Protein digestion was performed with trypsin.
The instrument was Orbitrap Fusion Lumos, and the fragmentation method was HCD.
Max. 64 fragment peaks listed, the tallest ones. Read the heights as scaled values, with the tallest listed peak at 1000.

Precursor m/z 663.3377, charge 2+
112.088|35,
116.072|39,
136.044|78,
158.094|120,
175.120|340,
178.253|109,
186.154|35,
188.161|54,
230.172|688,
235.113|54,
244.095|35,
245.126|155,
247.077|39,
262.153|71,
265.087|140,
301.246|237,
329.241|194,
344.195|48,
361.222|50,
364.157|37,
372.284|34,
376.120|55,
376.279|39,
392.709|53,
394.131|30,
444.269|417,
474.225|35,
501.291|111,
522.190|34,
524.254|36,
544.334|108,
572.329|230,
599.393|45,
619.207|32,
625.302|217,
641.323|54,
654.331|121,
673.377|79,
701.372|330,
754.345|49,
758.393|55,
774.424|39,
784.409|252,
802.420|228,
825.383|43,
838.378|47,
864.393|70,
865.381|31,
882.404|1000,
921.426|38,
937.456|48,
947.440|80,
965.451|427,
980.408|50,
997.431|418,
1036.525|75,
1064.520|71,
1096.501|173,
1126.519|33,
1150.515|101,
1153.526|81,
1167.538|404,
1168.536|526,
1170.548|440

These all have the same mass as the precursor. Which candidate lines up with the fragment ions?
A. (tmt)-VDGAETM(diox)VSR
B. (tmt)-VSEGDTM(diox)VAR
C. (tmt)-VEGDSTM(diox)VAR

A fits best. Count of matched b and y ions: 17 for A, 3 for B and 3 for C.

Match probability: 90%
Peaks accounted for: y1 at 175.120, y2 at 262.153, y3 at 361.222, y4 at 524.254, y5 at 625.302, y6 at 754.345, y7 at 825.383, y8 at 882.404, y9 at 997.431, b1 at 329.241, b2 at 444.269, b3 at 501.291, b4 at 572.329, b5 at 701.372, b6 at 802.420, b7 at 965.451, b8 at 1064.520, y1-17 at 158.094, y2-17 at 245.126, y3-17 at 344.195, y8-18 at 864.393, y8-17 at 865.381, y9-17 at 980.408, b6-18 at 784.409, b7-18 at 947.440, a1 at 301.246, a4 at 544.334, a5 at 673.377, a6 at 774.424, a7 at 937.456, a8 at 1036.525, parent-18^2 at 654.331, internal DGA at 244.095, internal TM(diox)-18 at 247.077, internal TM(diox) at 265.087, internal TM(diox)V at 364.157, internal ETM(diox)-18 at 376.120, internal ETM(diox) at 394.131, immonium R-17 at 112.088, intact tag at 230.172